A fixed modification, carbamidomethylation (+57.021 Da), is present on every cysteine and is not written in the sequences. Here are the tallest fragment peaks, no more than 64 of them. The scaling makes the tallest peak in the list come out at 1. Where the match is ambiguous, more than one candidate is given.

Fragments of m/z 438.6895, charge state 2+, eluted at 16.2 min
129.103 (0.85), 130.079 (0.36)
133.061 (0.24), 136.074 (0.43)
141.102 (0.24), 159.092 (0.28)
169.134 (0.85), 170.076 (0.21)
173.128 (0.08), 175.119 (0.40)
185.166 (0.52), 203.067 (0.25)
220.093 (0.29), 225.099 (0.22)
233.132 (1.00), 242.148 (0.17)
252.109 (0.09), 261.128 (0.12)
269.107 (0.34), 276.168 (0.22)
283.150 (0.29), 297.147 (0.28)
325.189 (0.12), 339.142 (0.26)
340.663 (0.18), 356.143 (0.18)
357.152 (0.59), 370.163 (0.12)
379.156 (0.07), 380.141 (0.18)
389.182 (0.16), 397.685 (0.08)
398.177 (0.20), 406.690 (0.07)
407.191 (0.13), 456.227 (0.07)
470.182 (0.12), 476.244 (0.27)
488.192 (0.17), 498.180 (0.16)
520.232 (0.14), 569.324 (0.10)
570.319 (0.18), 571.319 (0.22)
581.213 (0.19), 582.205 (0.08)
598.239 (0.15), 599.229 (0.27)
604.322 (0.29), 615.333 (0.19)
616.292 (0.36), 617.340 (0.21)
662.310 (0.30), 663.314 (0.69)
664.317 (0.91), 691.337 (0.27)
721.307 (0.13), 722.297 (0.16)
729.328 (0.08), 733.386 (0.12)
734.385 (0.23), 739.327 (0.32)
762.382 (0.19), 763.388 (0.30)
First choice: M(ox)LQMHSN
Assignment confidence: almost certain, 99%
PTMs: oxidation on M1 | Chemical formula: C34H57N11O12S2 | Precursor mass error: +1.7 ppm | Bond coverage: 6 of 6 | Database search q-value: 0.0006 | Termini: one end was not made by the enzyme
Peak labels:
m/z 133.061: y1
m/z 203.067: y2-NH3
m/z 220.093: y2
m/z 233.132: a2
m/z 261.128: b2
m/z 325.189: b3-CH4SO
m/z 339.142: y3-H2O
m/z 357.152: y3
m/z 389.182: b3
m/z 406.690: precursor-CH4SO^2+
m/z 456.227: b4-CH4SO
m/z 470.182: y4-H2O
m/z 488.192: y4
m/z 520.232: b4
m/z 598.239: y5-H2O
m/z 599.229: y5-NH3
m/z 729.328: y6

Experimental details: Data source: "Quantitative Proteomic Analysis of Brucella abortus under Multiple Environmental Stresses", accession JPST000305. The sample material stems from Brucella abortus. Recorded for this sample: strain: 104-M; material: cells. Digested with trypsin. These spectra were measured on Q Exactive.